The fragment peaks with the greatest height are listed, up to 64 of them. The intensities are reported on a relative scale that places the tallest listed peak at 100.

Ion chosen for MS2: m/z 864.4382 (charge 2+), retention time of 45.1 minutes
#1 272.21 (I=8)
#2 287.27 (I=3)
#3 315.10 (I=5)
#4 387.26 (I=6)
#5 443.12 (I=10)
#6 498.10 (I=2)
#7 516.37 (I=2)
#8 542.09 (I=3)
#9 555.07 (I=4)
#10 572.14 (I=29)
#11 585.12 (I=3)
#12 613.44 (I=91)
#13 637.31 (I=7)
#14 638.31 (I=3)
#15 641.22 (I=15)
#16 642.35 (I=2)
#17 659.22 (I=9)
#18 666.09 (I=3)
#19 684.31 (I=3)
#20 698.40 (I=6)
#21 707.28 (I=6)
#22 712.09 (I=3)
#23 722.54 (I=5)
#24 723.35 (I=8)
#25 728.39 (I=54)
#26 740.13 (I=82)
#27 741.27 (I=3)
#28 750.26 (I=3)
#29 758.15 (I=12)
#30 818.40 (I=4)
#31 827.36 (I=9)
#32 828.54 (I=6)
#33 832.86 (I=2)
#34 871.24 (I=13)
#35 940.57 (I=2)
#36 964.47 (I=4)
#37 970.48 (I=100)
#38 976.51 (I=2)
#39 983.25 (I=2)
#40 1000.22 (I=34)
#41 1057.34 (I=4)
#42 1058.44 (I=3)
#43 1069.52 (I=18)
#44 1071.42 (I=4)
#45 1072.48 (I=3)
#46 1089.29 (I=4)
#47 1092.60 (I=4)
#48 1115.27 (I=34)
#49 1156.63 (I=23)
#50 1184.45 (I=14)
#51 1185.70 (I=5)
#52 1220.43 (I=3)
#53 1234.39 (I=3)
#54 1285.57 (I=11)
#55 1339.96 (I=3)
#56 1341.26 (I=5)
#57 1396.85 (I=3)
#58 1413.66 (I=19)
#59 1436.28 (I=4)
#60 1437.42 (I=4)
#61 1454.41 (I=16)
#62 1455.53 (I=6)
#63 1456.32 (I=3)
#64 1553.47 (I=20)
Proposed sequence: (+57.02)-WAQESVIEDPELVR (confidence 75%)
Precursor neutral mass: 1726.862 Da
Labelled peaks:
y8: 970.48
y5: 613.44
b6-18: 740.13
y6: 728.39
b9: 1115.27
b8: 1000.22
b4: 572.14
y10: 1156.63
b13: 1553.47
y12: 1413.66
y9: 1069.52
b12: 1454.41
b5-18: 641.22
a10: 1184.45
b7: 871.24
b6: 758.15
y11: 1285.57
b3: 443.12
b5: 659.22
y3: 387.26
b12 M+1: 1455.53
y12(2+): 707.28
b2: 315.10
b4-17: 555.07
a2: 287.27
y4-18: 498.10
y4: 516.37
b8-17: 983.25

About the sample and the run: Sample organism: Mus musculus. Experimental condition: material: heart ventricle lysate. Protein digestion was performed with trypsin. Run on LTQ Orbitrap Discovery, fragmented with CID. Fragments were measured at unit resolution, so match them within 0.5 m/z.